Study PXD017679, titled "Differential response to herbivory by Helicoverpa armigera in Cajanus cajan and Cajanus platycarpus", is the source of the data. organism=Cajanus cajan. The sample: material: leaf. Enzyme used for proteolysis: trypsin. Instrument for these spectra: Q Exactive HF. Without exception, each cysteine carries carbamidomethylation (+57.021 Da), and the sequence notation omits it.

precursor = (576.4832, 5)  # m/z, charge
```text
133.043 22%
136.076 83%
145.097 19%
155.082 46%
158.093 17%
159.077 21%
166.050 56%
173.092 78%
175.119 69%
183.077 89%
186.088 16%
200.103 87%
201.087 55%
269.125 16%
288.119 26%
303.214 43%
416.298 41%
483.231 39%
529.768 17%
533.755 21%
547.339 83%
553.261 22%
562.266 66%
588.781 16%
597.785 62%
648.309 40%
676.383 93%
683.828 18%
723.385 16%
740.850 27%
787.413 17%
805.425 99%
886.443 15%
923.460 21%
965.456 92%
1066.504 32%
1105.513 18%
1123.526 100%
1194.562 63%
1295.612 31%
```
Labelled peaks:
175.119 → y1 +R
303.214 → y2 +K
416.298 → y3 +I
547.339 → y4 +M
676.383 → y5 +E
805.425 → y6 +E
965.456 → y7 +C
483.231 → y7++
1066.504 → y8 +T
533.755 → y8++
1123.526 → y9 +G
562.266 → y9++
1194.562 → y10 +A
597.785 → y10++
1295.612 → y11 +T
648.309 → y11++
683.828 → y12++ +A
740.850 → y13++ +N
200.103 → b2 +AQ
158.093 → y1-NH3
787.413 → y6-H2O
588.781 → y10-H2O++
183.077 → b2-NH3
145.097 → int AT-CO
155.082 → int AT-H2O
159.077 → int TG
173.092 → int AT
186.088 → int NA
201.087 → int AE
288.119 → int ETG
133.043 → immonium C(cam)
136.076 → immonium Y
Matches: {"AQAETGEIKGHYLNATAGTCEEMIKR": "99%"}
Monoisotopic mass: 2877.3749 Da
Precursor error: +1.6 ppm
Intensity explained: 90%
Precursor neutral mass: 2877.380 Da
Stretches of unproven order: A1-Q2, A3-L13